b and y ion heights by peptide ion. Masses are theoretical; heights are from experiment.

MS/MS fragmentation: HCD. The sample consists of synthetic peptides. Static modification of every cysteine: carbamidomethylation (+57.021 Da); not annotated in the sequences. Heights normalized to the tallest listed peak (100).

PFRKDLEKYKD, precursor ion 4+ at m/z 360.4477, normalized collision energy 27
[
134.045:18 y1
201.118:3 b3^2
213.105:4 y3^2
262.140:18 y2
265.166:1 b4^2
277.153:5 y4^2
296.164:2 b7^3
322.679:22 b5^2
338.863:4 b8^3
341.674:1 y5^2
379.221:11 b6^2
393.217:4 b9^3
398.216:13 y6^2
398.887:6 y9^3
401.230:2 b3
425.203:25 y3
435.915:13 b10^3
443.743:14 b7^2
447.910:100 y10^3
455.729:2 y7^2
507.790:6 b8^2
553.298:11 y4
589.322:4 b9^2
644.352:5 b5
682.341:4 y5
757.436:2 b6
886.478:3 b7
]

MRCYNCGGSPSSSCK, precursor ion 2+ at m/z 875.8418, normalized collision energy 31
[
147.113:20 y1
288.149:9 b2
307.143:47 y2
394.175:33 y3
448.180:4 b3
481.208:30 y4
543.699:4 b9^2
568.240:9 y5
611.243:11 b4
665.292:91 y6
722.774:4 b13^2
725.286:21 b5
752.324:11 y7
809.346:10 y8
885.316:9 b6
942.338:12 b7
999.359:16 b8
1026.398:13 y10
1086.391:100 b9
1140.441:9 y11
1270.476:21 b11
1303.504:5 y12
1357.508:17 b12
1444.540:20 b13
1463.535:9 y13
1604.571:9 b14
]

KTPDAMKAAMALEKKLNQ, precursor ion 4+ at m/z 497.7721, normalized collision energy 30
[
147.076:37 y1
230.150:11 b2
261.119:9 y2
315.700:8 y5^2
380.222:2 y6^2
436.764:6 y7^2
442.230:9 b4
448.927:6 y12^3
457.742:8 b9^2
472.282:8 y8^2
492.607:3 y13^3
502.298:10 y4
513.267:8 b5
516.286:22 y14^3
523.262:5 b10^2
537.802:8 y9^2
554.629:5 y15^3
558.781:12 b11^2
573.321:15 y10^2
576.656:3 b16^3
586.980:100 y16^3
608.840:38 y11^2
614.671:10 b17^3
615.323:13 b12^2
620.662:46 y17^3
630.393:18 y5
644.307:6 b6
672.887:29 y12^2
738.407:4 y13^2
759.436:17 y6
772.402:2 b7
773.926:6 y14^2
807.939:3 b15^2
831.439:10 y15^2
872.520:8 y7
943.557:4 y8
]

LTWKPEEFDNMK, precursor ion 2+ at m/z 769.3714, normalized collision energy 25
[
147.113:6 y1
215.139:4 b2
278.153:3 y2
392.196:7 y3
401.218:4 b3
507.223:3 y4
529.313:6 b4
569.266:10 y9^2
630.798:3 b10^2
654.292:4 y5
662.306:18 y10^2
712.829:15 y11^2
783.334:2 y6
884.451:3 b7
912.377:2 y7
1009.430:100 y8
1031.520:2 b8
1137.525:12 y9
1146.547:8 b9
1260.589:2 b10
1323.604:5 y10
1391.630:6 b11
]

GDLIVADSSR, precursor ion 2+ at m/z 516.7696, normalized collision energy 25
[
173.056:1 b2
286.140:45 b3
349.183:6 y3
374.203:3 y7^2
399.224:21 b4
430.745:3 y8^2
464.210:12 y4
498.292:8 b5
535.247:49 y5
569.329:2 b6
634.315:100 y6
747.400:21 y7
860.484:1 y8
]

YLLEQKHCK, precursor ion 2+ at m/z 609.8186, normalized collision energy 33
[
147.113:22 y1
277.155:75 b2
307.143:43 y2
350.682:3 y5^2
390.239:8 b3
415.203:5 y6^2
444.202:68 y3
471.745:38 y7^2
519.281:8 b4
528.287:25 y8^2
572.297:21 y4
700.356:27 y5
829.398:65 y6
942.483:100 y7
1055.567:16 y8
1072.524:3 b8
]

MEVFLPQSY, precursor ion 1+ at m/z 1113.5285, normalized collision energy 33
[
182.081:4 y1
261.090:35 b2
269.113:2 y2
360.159:54 b3
397.172:9 y3
494.225:100 y4
507.227:13 b4
607.309:9 y5
620.311:3 b5
]

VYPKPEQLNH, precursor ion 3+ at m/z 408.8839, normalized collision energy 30
[
156.077:27 y1
263.139:13 b2
270.120:18 y2
369.182:20 y6^2
383.204:11 y3
433.230:16 y7^2
481.756:25 y8^2
511.262:8 y4
563.288:9 y9^2
640.305:6 y5
737.358:100 y6
865.453:4 y7
]